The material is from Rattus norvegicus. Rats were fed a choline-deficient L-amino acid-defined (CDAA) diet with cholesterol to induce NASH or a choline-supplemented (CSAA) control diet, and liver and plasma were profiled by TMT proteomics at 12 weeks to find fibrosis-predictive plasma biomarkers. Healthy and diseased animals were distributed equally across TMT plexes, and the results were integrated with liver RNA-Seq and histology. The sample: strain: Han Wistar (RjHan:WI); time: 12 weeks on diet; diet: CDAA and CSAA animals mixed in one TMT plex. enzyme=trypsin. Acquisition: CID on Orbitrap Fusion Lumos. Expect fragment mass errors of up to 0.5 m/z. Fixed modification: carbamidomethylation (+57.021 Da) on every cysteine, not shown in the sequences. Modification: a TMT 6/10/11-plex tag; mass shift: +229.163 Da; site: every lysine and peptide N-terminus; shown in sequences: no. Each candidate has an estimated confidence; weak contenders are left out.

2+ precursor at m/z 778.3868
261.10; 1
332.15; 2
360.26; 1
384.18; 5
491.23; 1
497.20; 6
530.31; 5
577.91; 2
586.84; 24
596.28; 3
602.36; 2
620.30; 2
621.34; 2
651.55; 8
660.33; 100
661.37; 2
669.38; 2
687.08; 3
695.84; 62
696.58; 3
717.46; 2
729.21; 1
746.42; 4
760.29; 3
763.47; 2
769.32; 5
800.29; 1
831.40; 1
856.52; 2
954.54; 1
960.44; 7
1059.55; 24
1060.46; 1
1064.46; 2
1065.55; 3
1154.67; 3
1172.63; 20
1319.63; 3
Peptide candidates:
1) QLMDNEVLM(ox)AF (99%)
Elemental formula: C65[13C]4H111N14[15N]O21S2
Precursor mass error: -2.2 ppm
Intensity explained: 25%
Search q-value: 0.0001
Protein: Microsomal glutathione S-transferase 1 (Mgst1, P08011)
Protein positions: 6-16
Residues the ladder does not order: Q1-M3, D4-N5, A10-F11
Fragment assignments: 384.18 is y3+, 497.20 is y4+, 596.28 is y5+, 602.36 is b3+, 769.32 is prec-H2O++, 831.40 is b5+, 960.44 is b6+, 1059.55 is b7+, 1060.46 is b7+ isotope, 1154.67 is b8-H2O+, 1172.63 is b8+, 1319.63 is b9+